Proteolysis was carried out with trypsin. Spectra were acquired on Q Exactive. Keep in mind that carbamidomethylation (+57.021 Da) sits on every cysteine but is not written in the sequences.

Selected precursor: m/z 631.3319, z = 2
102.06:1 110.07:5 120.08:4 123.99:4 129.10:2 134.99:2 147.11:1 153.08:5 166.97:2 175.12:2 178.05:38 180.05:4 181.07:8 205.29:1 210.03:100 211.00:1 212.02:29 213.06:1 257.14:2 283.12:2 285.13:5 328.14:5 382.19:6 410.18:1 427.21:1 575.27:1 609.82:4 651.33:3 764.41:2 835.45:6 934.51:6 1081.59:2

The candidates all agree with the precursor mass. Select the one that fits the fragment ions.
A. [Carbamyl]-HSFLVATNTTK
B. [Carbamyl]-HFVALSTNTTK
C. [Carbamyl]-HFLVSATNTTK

(B)

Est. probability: 90%
Fragment matches: immonium H (110.07) | immonium F (120.08) | y1-H2O (129.10) | y1 (147.11) | a1 (153.08) | b1 (181.07) | b2 (328.14) | b3 (427.21) | y6 (651.33) | y7 (764.41) | y8 (835.45) | y9 (934.51) | y10 (1081.59)